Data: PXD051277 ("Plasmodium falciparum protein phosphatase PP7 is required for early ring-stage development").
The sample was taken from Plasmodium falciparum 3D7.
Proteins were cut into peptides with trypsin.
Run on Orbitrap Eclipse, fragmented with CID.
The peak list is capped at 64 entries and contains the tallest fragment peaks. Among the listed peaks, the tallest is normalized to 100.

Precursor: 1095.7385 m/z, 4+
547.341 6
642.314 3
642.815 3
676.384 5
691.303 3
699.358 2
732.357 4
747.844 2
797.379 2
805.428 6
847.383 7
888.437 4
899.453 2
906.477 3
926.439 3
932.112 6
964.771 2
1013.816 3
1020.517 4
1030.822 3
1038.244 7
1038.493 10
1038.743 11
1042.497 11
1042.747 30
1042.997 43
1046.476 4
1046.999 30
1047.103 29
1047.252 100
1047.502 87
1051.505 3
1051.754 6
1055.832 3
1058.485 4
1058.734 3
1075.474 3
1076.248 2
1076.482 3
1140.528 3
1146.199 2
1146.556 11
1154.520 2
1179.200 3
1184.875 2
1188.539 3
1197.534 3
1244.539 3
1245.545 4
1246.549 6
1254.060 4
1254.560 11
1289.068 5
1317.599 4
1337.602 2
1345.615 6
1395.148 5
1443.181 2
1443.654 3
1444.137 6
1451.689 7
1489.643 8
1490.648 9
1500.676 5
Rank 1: (tmt)-INC(cam)DDNNLEGDSFNVANRNDS(ph)IVLHGS(ph)NTEEGNK(tmt)
Probability correct: 90%
Other candidates: (tmt)-INC(cam)DDNNLEGDS(ph)FNVANRNDSIVLHGS(ph)NTEEGNK(tmt) (confidence 5%)
The site of the modification is ambiguous.
Mods: a TMT 6/10/11-plex tag on the N-terminus, carbamidomethylation on C3, phosphorylation on S21, phosphorylation on S27 and a TMT 6/10/11-plex tag on K34
Matched intensity: 17%
Assignments (first sequence): y3 at 547.34, y10-H3PO4++ at 642.31, y10-H3PO4++ isotope at 642.82, y4 at 676.38, y10++ at 691.30, b4 at 732.36, y11++ at 747.84, y12++ at 797.38, y5 at 805.43, b5 at 847.38, y14-H3PO4++ at 888.44, y6 at 906.48, y7 at 1020.52, b7 at 1075.47, b7 isotope at 1076.48, y9-H3PO4 at 1146.56, y9 at 1244.54, b20-NH3++ at 1245.55, b20++ at 1254.06, b9 at 1317.60, b11 at 1489.64, b11 isotope at 1490.65